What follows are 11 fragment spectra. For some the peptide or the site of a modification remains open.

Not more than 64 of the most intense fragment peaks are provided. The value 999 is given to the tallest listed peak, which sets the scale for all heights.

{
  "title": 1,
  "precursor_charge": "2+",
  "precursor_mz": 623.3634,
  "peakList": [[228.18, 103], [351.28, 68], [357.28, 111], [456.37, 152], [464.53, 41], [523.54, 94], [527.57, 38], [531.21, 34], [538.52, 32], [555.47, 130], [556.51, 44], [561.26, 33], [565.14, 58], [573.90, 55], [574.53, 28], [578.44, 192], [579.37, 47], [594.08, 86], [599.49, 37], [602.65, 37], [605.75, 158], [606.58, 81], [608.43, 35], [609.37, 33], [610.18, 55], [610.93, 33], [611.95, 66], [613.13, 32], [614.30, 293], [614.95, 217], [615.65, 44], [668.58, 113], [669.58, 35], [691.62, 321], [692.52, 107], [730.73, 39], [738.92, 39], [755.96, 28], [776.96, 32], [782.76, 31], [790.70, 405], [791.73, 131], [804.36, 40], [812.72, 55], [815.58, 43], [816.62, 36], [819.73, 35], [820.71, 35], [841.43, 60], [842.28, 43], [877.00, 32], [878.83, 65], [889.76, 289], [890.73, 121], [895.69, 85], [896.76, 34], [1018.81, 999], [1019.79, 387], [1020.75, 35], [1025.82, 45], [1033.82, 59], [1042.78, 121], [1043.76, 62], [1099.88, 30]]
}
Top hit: VQEVVLNIFGK, probability 99%
Chemical formula: C58H96N14O16; Error: -0.5 ppm; Intensity explained: 70%; Stretches of unproven order: V1-Q2
Fragment assignments: 351.28 is y3+ | 464.53 is y4+ | 578.44 is y5+ | 691.62 is y6+ | 790.70 is y7+ | 889.76 is y8+ | 1018.81 is y9+ | 228.18 is b2+ | 357.28 is b3+ | 456.37 is b4+ | 555.47 is b5+ | 668.58 is b6+ | 895.69 is b8+ | 1042.78 is b9+ | 1099.88 is b10+ | 538.52 is b5-NH3+ | 1025.82 is b9-NH3+ | 614.30 is p-H2O++ | 556.51 is b5+ isotope | 579.37 is y5+ isotope | 669.58 is b6+ isotope | 692.52 is y6+ isotope | 791.73 is y7+ isotope | 890.73 is y8+ isotope | 896.76 is b8+ isotope | 1019.79 is y9+ isotope | 1043.76 is b9+ isotope

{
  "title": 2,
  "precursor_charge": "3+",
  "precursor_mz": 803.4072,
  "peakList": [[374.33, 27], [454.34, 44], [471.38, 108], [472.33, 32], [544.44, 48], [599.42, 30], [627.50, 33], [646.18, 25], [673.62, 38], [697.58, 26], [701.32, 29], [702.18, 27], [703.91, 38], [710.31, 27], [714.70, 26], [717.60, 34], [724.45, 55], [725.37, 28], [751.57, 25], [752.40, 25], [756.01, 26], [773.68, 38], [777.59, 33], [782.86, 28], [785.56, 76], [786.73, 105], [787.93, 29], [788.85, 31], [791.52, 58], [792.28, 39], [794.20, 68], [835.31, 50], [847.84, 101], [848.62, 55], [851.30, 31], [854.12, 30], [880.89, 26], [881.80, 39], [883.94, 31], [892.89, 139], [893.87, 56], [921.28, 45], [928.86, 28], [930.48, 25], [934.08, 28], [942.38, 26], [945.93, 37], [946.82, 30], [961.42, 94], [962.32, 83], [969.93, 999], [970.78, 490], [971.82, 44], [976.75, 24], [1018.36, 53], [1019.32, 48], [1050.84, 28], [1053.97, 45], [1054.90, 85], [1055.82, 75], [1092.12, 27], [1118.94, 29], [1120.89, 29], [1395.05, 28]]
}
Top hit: SNVGLPPPEVQLQNMMEGLAQR, probability 90%
Chemical formula: C102H170N30O33S2; Error: +0.4 ppm; Intensity explained: 33%; Stretches of unproven order: S1-V3, G4-L5, P6-E17, A20-R22
Fragment assignments: 374.33 is y3+ | 544.44 is y5+ | 969.93 is y17++ | 1054.90 is y19++ | 471.38 is b5+ | 961.42 is b18++ | 472.33 is b5+ isotope

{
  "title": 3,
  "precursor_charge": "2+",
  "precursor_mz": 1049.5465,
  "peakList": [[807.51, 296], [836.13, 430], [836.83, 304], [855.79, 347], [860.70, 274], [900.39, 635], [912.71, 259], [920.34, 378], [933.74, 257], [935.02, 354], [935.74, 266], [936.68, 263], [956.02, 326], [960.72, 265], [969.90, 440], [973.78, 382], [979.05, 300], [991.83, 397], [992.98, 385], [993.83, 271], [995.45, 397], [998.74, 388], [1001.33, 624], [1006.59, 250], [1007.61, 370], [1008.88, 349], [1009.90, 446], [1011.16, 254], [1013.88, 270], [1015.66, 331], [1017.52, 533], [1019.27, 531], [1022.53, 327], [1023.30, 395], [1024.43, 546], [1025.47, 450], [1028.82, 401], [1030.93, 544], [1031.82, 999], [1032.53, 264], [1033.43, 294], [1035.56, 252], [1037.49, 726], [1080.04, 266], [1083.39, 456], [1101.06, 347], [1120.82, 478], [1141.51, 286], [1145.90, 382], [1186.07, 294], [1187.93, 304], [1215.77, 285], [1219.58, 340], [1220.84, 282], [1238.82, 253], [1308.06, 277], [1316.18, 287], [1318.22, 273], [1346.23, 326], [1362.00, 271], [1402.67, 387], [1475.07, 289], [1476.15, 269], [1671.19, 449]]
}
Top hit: DALQPVLQLM[+15.9949]LGEEGAELR, probability 98%
Chemical formula: C90H152N24O31S; Error: +0.4 ppm; Intensity explained: 19%; Stretches of unproven order: D1-L3, P5-V6, Q8-L9, G12-R19
Fragment assignments: 860.70 is y8+ | 973.78 is y9+ | 1120.82 is y10+ | 1362.00 is y12+ | 1475.07 is y13+ | 1671.19 is y15+ | 836.13 is y15++ | 900.39 is y16++ | 1238.82 is b11+ | 1215.77 is y11-H2O+ | 960.72 is b9-H2O+ | 1220.84 is b11-H2O+ | 1476.15 is y13+ isotope

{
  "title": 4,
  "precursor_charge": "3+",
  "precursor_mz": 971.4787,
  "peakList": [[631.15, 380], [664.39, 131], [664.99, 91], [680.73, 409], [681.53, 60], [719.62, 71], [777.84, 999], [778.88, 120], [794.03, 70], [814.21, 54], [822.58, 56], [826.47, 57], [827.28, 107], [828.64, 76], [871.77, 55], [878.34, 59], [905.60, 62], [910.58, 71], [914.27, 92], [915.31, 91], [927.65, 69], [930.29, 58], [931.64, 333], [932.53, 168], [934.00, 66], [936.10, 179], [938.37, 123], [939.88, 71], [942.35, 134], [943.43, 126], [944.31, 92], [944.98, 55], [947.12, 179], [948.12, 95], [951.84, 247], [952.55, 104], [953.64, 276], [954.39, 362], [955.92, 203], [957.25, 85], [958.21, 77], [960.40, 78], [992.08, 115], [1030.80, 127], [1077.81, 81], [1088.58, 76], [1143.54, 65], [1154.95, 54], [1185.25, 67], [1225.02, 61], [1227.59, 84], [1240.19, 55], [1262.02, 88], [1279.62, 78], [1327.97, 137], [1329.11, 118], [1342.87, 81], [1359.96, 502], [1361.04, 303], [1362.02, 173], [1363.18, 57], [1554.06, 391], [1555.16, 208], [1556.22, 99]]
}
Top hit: EVQEPQHVLEAVPEPEAVPEASEEAAK, probability 85%
Chemical formula: C126H198N32O47; Error: +1.9 ppm; Intensity explained: 49%; Stretches of unproven order: E1-A11, P13-E14, P15-A17, P19-K27
Fragment assignments: 931.64 is y9+ | 1030.80 is y10+ | 1327.97 is y13+ | 664.39 is y13++ | 1554.06 is y15+ | 827.28 is y16++ | 631.15 is b11++ | 1359.96 is b12+ | 680.73 is b12++ | 942.35 is b17++ | 777.84 is y15++ or y22+++ | 1342.87 is y25++ or b12-NH3+ | 932.53 is y9+ isotope | 1329.11 is y13+ isotope | 1361.04 is b12+ isotope | 1555.16 is y15+ isotope

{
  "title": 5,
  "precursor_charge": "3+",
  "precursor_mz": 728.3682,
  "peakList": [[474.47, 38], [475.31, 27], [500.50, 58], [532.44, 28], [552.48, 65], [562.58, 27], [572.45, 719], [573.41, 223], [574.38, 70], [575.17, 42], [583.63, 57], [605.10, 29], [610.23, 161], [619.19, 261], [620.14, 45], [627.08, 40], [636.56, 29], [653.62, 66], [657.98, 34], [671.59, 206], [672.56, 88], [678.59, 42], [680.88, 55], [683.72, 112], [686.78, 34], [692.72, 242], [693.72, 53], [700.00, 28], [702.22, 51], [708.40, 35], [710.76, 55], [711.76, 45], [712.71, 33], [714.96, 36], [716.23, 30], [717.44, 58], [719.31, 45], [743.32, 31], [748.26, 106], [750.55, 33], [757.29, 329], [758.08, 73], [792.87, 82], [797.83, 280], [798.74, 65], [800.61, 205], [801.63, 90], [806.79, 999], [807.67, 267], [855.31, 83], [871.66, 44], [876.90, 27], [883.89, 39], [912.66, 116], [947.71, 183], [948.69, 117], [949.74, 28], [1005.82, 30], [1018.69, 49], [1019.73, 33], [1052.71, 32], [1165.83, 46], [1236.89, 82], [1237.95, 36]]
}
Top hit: GTADSPTTHIALAFEVPGGWR, probability 99%
Chemical formula: C98H147N27O30; Error: +0.9 ppm; Intensity explained: 71%; Stretches of unproven order: G1-A11, G18-R21
Fragment assignments: 572.45 is y5+ | 671.59 is y6+ | 800.61 is y7+ | 947.71 is y8+ | 474.47 is y8++ | 1018.69 is y9+ | 1052.71 is b11+ | 1165.83 is b12+ | 583.63 is b12++ | 1236.89 is b13+ | 619.19 is b13++ | 692.72 is b14++ | 757.29 is b15++ | 806.79 is b16++ | 855.31 is b17++ | 610.23 is b13-H2O++ | 683.72 is b14-H2O++ | 748.26 is b15-H2O++ | 797.83 is b16-H2O++ | 573.41 is y5+ isotope | 672.56 is y6+ isotope | 801.63 is y7+ isotope | 948.69 is y8+ isotope | 1019.73 is y9+ isotope | 1237.95 is b13+ isotope

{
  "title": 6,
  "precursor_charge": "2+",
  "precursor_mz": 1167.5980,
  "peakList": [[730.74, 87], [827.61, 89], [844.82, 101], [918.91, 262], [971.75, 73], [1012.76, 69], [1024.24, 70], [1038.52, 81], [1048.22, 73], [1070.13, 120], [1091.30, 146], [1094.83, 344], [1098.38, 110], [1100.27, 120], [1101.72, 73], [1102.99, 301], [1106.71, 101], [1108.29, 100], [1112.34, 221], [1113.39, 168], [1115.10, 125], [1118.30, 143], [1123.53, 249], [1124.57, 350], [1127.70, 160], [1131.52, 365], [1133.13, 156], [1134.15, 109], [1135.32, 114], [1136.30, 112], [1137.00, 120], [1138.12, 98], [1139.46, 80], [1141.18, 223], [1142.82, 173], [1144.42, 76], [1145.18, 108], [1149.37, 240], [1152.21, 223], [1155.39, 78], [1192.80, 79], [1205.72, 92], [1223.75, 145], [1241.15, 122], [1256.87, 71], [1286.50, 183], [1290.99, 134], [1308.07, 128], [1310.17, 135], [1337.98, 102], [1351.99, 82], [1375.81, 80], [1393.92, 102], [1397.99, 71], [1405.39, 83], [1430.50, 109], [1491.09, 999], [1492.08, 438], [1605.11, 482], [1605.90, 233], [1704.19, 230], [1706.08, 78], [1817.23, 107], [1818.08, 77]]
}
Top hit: IQYLIVNPGLEGGESSTAESAAK, probability 90%
Chemical formula: C101H164N26O37; Error: +2.7 ppm; Intensity explained: 34%; Stretches of unproven order: I1-L4, G9-L10, G12-K23
Fragment assignments: 1094.83 is y12+ | 1223.75 is y13+ | 1393.92 is y15+ | 1491.09 is y16+ | 1605.11 is y17+ | 1704.19 is y18+ | 1817.23 is y19+ | 730.74 is b6+ | 844.82 is b7+ | 1241.15 is b11+ | 1375.81 is y15-H2O+ | 827.61 is b7-NH3+ | 1337.98 is b13-NH3+ | 1492.08 is y16+ isotope | 1818.08 is y19+ isotope

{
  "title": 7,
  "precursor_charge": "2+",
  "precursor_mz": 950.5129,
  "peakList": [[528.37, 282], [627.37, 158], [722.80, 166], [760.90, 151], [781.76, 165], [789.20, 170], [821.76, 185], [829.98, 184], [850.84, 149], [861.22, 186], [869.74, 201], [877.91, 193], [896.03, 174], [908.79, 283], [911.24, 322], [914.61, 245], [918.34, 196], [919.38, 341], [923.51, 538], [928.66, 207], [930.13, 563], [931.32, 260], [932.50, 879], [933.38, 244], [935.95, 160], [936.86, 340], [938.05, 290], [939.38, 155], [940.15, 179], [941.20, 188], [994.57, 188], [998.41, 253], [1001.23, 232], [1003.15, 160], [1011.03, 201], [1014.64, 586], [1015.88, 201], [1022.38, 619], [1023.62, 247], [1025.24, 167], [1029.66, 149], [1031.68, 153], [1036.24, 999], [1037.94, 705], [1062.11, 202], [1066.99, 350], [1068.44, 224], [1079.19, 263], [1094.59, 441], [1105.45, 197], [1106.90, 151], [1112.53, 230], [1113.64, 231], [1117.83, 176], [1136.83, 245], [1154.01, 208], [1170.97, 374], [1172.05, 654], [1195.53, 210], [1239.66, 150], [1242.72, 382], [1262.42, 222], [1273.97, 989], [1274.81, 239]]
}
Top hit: FPTLQAEVAAAAIEALER, probability 60%
Fragment assignments: 1014.64 is y10+ | 1113.64 is y11+ | 1242.72 is y12+

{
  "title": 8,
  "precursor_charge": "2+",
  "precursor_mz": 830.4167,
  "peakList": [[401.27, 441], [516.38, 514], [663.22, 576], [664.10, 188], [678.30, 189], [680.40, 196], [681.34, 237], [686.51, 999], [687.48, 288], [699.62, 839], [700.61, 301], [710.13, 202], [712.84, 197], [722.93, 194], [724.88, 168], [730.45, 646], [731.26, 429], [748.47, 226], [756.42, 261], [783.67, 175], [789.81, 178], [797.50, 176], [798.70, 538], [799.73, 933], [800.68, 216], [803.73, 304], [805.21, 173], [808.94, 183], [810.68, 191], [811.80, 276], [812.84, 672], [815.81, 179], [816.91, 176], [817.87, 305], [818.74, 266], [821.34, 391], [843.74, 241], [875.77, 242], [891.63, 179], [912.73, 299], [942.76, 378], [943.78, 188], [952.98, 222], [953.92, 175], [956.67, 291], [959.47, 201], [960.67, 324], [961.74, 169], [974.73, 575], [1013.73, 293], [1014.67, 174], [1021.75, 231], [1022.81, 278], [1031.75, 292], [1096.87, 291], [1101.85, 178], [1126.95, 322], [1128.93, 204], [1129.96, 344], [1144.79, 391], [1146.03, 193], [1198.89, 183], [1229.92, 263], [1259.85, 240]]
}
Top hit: AMEVDTTILGLDPER, probability 99%
Chemical formula: C70H118N18O26S; Error: +0.2 ppm; Intensity explained: 38%; Stretches of unproven order: A1-V4, D5-T6, P13-R15
Fragment assignments: 401.27 is y3+ | 516.38 is y4+ | 686.51 is y6+ | 799.73 is y7+ | 912.73 is y8+ | 1013.73 is y9+ | 1229.92 is y11+ | 748.47 is b7+ | 974.73 is b9+ | 1031.75 is b10+ | 1144.79 is b11+ | 1259.85 is b12+ | 730.45 is b7-H2O+ | 956.67 is b9-H2O+ | 821.34 is p-H2O++ | 687.48 is y6+ isotope | 800.68 is y7+ isotope | 1014.67 is y9+ isotope

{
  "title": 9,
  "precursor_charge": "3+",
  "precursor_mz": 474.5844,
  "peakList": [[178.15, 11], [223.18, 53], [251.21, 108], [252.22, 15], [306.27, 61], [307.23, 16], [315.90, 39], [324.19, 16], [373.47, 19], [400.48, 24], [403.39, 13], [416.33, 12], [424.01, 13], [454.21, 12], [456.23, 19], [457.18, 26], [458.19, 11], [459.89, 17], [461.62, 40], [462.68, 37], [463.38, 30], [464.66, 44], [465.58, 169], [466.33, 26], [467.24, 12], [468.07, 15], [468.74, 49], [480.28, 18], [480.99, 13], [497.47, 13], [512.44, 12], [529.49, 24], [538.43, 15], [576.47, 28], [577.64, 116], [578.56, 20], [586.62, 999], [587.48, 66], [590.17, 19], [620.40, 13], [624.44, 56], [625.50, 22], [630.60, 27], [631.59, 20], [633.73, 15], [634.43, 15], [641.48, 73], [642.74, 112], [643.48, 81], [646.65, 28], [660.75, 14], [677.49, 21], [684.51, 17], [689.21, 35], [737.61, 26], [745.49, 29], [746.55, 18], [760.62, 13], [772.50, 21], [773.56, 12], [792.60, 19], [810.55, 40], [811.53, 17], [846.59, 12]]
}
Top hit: HLPDLTDTEKPR, probability 99%
Chemical formula: C61H100N18O21; Error: +0.2 ppm; Intensity explained: 54%; Stretches of unproven order: P3-D4, K10-P11
Fragment assignments: 400.48 is y3+ | 529.49 is y4+ | 630.60 is y5+ | 315.90 is y5++ | 745.49 is y6+ | 586.62 is y10++ | 642.74 is y11++ | 251.21 is b2+ | 463.38 is b4+ | 576.47 is b5+ | 677.49 is b6+ | 624.44 is b11++ | 577.64 is y10-H2O++ | 746.55 is y6+ isotope

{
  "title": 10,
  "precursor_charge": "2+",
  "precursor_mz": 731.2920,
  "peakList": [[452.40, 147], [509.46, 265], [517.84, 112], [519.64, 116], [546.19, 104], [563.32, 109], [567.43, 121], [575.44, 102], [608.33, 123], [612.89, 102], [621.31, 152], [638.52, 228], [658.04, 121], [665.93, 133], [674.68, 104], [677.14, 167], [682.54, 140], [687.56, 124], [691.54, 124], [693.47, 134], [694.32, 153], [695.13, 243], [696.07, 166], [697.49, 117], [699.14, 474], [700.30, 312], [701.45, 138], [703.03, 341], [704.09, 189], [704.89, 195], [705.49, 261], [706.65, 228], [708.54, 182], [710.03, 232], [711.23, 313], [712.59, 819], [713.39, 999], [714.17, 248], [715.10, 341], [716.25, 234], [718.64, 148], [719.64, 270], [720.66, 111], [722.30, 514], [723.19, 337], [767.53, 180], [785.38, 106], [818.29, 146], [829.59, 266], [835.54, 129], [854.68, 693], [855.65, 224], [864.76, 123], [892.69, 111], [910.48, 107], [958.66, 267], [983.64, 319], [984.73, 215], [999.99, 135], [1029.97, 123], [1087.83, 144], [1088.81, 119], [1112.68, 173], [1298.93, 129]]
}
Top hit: YGEEESEEGYGGR, probability 99%
Chemical formula: C60H84N16O27; Error: +0.2 ppm; Intensity explained: 22%; Stretches of unproven order: Y1-E3, Y10-R13
Fragment assignments: 452.40 is y4+ | 509.46 is y5+ | 638.52 is y6+ | 767.53 is y7+ | 854.68 is y8+ | 983.64 is y9+ | 1112.68 is y10+ | 608.33 is b5+ | 722.30 is p-H2O++ | 855.65 is y8+ isotope | 984.73 is y9+ isotope

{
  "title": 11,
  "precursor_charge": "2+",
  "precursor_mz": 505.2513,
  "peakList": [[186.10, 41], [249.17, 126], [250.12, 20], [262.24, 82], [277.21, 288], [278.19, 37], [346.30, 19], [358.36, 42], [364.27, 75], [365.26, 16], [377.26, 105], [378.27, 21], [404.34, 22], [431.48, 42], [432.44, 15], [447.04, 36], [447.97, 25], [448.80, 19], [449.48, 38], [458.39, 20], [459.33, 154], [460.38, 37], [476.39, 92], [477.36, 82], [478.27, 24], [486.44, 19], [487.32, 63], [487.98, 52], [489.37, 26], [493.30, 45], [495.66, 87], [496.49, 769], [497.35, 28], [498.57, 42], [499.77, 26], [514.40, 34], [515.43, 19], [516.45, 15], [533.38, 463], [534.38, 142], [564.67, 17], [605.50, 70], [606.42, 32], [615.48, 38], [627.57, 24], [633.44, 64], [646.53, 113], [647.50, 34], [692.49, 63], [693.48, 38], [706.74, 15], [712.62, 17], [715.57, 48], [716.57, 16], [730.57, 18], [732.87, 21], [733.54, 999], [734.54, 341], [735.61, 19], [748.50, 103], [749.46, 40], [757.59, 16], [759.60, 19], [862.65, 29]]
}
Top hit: FESLGVDSR, probability 99%
Chemical formula: C43H68N12O16; Error: +0.4 ppm; Intensity explained: 77%; Stretches of unproven order: S8-R9
Fragment assignments: 262.24 is y2+ | 377.26 is y3+ | 476.39 is y4+ | 533.38 is y5+ | 646.53 is y6+ | 733.54 is y7+ | 862.65 is y8+ | 277.21 is b2+ | 364.27 is b3+ | 477.36 is b4+ | 534.38 is b5+ | 633.44 is b6+ | 748.50 is b7+ | 715.57 is y7-H2O+ | 615.48 is b6-H2O+ | 249.17 is a2+ | 459.33 is b4-H2O+ or y4-NH3+ | 496.49 is p-H2O++ | 365.26 is b3+ isotope | 378.27 is y3+ isotope | 478.27 is b4+ isotope | 647.50 is y6+ isotope | 734.54 is y7+ isotope | 749.46 is b7+ isotope

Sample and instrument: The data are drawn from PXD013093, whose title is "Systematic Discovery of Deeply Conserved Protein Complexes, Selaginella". The sample comes from Selaginella moellendorffii. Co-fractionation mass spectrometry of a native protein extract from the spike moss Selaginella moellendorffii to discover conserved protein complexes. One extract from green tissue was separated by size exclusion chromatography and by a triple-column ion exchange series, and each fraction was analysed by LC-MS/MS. Digestion: trypsin. Spectra were acquired on Orbitrap Fusion Lumos. The fragment scans are low resolution (about ±0.5 m/z).